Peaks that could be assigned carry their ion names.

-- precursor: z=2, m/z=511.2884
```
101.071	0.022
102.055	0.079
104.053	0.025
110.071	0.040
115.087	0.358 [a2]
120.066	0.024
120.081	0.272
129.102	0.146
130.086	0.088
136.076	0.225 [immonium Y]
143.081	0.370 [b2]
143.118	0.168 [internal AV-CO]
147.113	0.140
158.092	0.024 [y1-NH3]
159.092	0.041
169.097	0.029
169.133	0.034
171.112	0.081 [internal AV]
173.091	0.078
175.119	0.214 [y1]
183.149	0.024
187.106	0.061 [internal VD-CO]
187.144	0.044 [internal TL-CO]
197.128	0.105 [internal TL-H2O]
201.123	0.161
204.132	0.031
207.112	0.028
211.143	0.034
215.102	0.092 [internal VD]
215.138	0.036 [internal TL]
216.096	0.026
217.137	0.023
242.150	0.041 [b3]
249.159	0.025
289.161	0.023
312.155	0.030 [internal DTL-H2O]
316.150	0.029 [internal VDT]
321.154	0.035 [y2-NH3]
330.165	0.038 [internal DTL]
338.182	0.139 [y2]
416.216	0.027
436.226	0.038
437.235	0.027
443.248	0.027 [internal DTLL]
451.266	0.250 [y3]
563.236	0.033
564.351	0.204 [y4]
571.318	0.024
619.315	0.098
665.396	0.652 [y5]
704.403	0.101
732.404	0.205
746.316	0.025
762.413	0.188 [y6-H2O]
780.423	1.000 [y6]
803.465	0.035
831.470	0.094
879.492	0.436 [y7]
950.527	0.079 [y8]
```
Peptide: AAVDTLLYR, 99%
PTMs: none; Formula: C46H76N12O14; Theoretical neutral mass: 1020.5604 Da; Precursor error: +1.8 ppm; Cleavages seen: 8 of 8; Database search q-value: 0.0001; Protein match: Ribose operon repressor (VC_A0132, Q9KN33); Location: 299-307; Organism: Vibrio cholerae; Order not fixed by the main ion series: none

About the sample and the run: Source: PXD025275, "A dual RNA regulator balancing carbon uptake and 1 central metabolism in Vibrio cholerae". The sample was taken from Vibrio cholerae O1 biovar El Tor str. N16961. Recorded for this sample: material: cell lysate immunoprecipitate; genotype: wild type with SPA-tagged vcdP over-expression plasmid; treatment: anti-FLAG pull-down; medium: LB; time: mid-log phase. The protein sample was treated with trypsin for digestion. Instrument = Q Exactive Plus; fragmentation = HCD.